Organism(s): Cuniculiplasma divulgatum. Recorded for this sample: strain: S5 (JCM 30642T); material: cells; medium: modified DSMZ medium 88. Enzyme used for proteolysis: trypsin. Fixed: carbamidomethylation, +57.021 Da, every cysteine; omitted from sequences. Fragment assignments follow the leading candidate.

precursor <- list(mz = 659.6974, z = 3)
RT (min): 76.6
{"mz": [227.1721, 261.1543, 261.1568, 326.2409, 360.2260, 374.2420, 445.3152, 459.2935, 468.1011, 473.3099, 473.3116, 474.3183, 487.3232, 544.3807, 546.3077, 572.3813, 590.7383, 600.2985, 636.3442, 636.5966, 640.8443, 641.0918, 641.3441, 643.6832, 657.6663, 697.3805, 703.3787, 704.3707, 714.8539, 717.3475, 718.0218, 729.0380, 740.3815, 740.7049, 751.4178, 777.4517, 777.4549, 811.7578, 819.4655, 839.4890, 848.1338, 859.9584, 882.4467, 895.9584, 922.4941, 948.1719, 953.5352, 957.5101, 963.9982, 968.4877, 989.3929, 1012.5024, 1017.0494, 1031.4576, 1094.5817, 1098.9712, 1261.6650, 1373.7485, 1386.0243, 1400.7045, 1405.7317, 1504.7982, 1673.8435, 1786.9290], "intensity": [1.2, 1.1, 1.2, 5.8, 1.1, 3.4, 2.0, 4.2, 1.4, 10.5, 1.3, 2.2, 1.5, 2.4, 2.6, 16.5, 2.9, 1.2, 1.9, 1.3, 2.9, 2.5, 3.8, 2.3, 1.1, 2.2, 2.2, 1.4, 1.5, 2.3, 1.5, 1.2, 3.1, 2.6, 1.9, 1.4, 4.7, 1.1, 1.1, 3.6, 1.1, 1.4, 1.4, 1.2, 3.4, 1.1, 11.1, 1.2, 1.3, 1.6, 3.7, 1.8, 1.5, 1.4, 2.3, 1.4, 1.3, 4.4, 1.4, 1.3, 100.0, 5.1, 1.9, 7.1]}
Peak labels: 326.2409 -> b3, 360.2260 -> int(LFV), 374.2420 -> int(ILF), 445.3152 -> a4, 473.3116 -> b4, 572.3813 -> b5, 777.4517 -> y7, 1094.5817 -> y10, 1405.7317 -> y13, 1504.7982 -> y14
Proposed peptide: VILFVPDVSETPYILGSK (fairly confident, 90%)
Chemical formula: C94H149N19O27 | Intensity explained: 52% | Source protein: Uncharacterized protein (CPM_0552, A0A1N5THJ7) | Species: Cuniculiplasma divulgatum | Observed mass: 1976.070 Da | Residues the ladder does not order: V1-L3, P6-V8, S9-T11, P12-K18